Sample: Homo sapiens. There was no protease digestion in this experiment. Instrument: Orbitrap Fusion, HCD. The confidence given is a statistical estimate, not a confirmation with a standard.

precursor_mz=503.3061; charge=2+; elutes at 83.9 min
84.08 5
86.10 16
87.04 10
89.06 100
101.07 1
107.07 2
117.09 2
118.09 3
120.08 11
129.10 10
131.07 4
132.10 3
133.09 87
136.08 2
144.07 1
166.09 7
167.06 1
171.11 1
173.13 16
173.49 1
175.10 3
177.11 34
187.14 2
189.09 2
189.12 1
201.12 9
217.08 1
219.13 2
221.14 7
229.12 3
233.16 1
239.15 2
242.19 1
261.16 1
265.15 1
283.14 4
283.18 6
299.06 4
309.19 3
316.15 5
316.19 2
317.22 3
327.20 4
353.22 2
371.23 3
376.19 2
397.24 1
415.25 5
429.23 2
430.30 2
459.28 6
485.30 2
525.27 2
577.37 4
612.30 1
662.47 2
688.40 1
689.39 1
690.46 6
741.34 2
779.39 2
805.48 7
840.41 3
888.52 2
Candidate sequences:
1. SLDIFIKAV (highly likely)
Modifications: none
Molecular formula: C48H80N10O13
Mass error: +7.0 ppm
Bond coverage: 7 of 8
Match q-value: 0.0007
Source protein: HEAT repeat-containing protein 1 (HEATR1, Q9H583)
Protein positions: 1081-1089
Observed mass: 1004.598 Da
Identified fragments: imm. K-17 (84.08); imm. L/I (86.10); y1 (118.09); imm. F (120.08); y2-18 (171.11); a2 (173.13); y2 (189.12); b2 (201.12); b3 (316.15); y3 (317.22); b4 (429.23); y4 (430.30); y5 (577.37); b6 (689.39); y7 (805.48); b8 (888.52)